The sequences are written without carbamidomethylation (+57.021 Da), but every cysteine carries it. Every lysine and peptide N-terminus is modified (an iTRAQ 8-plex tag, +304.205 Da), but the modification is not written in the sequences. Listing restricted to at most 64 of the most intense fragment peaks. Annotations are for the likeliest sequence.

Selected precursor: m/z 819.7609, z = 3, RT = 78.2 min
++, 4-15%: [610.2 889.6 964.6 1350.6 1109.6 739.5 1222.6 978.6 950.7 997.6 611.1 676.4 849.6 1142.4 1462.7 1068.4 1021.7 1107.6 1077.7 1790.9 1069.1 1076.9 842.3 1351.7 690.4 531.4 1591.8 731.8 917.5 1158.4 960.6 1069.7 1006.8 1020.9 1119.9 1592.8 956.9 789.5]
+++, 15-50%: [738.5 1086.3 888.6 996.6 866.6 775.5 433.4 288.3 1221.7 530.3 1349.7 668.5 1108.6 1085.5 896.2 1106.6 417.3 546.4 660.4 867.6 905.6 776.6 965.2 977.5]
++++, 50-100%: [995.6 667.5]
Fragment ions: 288.3 = y2, 417.3 = y3, 433.4 = b1, 530.3 = y4, 531.4 = y4 iso1, 660.4 = b3, 667.5 = y5, 668.5 = y5 iso1, 676.4 = y11^2, 731.8 = b9^2, 738.5 = y6, 739.5 = y6 iso1, 775.5 = b4, 776.6 = b4 iso1, 842.3 = y13^2, 849.6 = y7-NH3, 866.6 = y7, 867.6 = y7 iso1, 888.6 = b5, 889.6 = b5 iso1, 896.2 = b12^2, 956.9 = y15^2, 964.6 = b13^2, 977.5 = y8-H2O, 978.6 = y8-H2O iso1, 995.6 = y8, 996.6 = y8 iso1, 1020.9 = b14^2, 1085.5 = b15^2, 1106.6 = b6, 1107.6 = b6 iso1, 1108.6 = y9, 1109.6 = y9 iso1, 1142.4 = b16^2, 1221.7 = b7, 1222.6 = b7 iso1, 1349.7 = b8, 1350.6 = b8 iso1, 1462.7 = b9, 1591.8 = b10, 1592.8 = b10 iso1, 1790.9 = b12
Best hit: QLNDLW[+31.9898]DQIEQAHLELR (confidence 90%)
Elemental formula: C100[13C]7H169N30[15N]O35
Mass error: +0.3 ppm
Intensity explained: 79%
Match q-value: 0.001
Observed mass: 2456.261 Da

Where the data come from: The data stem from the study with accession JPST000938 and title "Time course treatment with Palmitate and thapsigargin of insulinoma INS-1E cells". Material from Rattus rattus was analysed. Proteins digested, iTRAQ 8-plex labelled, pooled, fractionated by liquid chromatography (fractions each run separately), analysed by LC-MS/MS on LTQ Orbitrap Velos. Recorded for this sample: material: INS-1E insulinoma cells; strain: INS-1E. Protein digestion was performed with trypsin. Measured on LTQ Orbitrap Velos (CID). Low-resolution MS/MS; allow 0.5 m/z on fragment masses.